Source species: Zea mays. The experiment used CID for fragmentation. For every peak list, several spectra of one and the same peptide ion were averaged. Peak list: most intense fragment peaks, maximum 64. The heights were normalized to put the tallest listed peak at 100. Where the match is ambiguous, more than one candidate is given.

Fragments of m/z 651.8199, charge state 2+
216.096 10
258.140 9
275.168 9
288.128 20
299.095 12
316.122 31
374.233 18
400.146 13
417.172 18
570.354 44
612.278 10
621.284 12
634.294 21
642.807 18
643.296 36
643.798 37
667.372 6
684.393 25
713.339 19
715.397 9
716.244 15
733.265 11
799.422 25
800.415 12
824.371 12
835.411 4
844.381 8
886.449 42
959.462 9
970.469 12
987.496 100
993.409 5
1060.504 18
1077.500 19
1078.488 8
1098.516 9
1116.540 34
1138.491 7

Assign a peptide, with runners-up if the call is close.
WETSDNPVVQK 0.99

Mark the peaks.
987.496 = y9; 570.354 = y5; 886.449 = y8; 643.798 = parent-NH3^2+i; 643.296 = parent-NH3^2; 1116.540 = y10; 316.122 = b2; 684.393 = y6; 799.422 = y7; 288.128 = a2; 374.233 = y3; 417.172 = b3; 642.807 = parent-H2O^2; 716.244 = b6-NH3; 800.415 = y7+i; 970.469 = y9-NH3; 733.265 = b6; 1098.516 = y10-H2O; 275.168 = y2; 258.140 = y2-NH3; 1138.491 = b10-H2O; 667.372 = y6-NH3

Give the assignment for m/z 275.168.
m/z 275.168 = y2; the last 2 residues (QK), charge 1+.

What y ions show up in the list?
y2, y3, y5, y6, y7, y8, y9 and y10.

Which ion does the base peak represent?
Assignment for m/z 987.496: y9, i.e. the last 9 residues (TSDNPVVQK), charge 1+.